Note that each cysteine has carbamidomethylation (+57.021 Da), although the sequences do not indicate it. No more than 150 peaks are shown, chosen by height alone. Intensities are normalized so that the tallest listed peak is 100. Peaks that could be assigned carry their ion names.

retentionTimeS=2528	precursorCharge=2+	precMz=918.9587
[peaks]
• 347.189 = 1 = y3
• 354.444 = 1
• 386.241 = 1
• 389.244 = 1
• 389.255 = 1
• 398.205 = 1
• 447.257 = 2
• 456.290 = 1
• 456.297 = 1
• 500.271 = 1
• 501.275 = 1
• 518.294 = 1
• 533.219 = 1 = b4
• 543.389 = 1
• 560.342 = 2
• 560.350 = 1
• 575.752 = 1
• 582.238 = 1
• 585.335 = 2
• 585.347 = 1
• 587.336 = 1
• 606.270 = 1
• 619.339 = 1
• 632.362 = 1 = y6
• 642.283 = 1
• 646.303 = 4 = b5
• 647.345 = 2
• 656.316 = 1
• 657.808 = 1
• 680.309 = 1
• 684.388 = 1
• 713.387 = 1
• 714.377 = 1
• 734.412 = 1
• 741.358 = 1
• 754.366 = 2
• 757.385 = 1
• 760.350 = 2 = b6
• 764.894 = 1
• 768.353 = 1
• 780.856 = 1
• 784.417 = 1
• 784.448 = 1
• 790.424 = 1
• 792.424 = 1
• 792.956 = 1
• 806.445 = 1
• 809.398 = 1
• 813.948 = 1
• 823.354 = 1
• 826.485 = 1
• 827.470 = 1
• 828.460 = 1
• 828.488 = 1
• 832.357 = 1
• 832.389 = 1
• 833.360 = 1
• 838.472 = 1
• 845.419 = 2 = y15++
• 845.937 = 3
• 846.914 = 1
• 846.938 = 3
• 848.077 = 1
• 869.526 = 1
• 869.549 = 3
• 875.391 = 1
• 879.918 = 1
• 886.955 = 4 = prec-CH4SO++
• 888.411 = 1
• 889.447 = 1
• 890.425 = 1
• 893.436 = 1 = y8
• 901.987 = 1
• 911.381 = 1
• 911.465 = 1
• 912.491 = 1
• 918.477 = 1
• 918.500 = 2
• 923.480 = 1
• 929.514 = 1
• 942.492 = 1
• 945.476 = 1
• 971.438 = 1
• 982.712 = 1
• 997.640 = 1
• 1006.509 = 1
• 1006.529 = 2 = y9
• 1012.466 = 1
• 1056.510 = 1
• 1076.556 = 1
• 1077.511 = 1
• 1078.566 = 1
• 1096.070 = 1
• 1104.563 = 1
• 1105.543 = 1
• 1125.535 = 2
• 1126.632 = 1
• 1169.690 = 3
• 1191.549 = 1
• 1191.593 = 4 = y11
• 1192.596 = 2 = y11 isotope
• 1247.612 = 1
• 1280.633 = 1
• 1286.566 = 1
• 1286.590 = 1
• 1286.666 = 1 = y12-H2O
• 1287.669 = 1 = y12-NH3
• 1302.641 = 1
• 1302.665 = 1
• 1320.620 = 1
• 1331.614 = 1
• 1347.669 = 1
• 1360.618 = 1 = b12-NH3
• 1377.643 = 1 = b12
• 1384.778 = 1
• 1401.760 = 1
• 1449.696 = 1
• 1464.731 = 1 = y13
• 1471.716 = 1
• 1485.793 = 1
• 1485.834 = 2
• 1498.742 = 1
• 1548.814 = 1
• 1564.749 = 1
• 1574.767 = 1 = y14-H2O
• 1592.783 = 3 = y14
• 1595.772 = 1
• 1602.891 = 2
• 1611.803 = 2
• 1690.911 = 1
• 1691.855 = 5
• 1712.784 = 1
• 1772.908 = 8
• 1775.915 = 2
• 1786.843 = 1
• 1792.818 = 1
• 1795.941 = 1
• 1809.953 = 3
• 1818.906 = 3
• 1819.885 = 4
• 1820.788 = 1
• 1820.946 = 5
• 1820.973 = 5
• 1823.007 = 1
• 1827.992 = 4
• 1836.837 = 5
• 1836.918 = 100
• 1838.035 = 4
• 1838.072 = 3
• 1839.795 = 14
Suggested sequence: FPQCINALNM[Oxidation]TALEAK - 90%
Formula: C79H129N21O25S2
Theoretical neutral mass: 1835.8910 Da
Precursor mass error: +6.5 ppm
Matched intensity: 10%
Bonds covered: 11 of 15
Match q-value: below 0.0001
Protein's organism: Chryseobacterium nematophagum
Residues the ladder does not order: N9-M10, T11-A12, E14-K16

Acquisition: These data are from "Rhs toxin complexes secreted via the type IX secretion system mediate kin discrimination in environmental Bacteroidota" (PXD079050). Sampled organism(s): Chryseobacterium nematophagum. Recorded for this sample: material: culture supernatant (secreted proteins); time: overnight culture; extract: TCA precipitation. The enzyme used for digestion was trypsin. Analysis was carried out on timsTOF HT.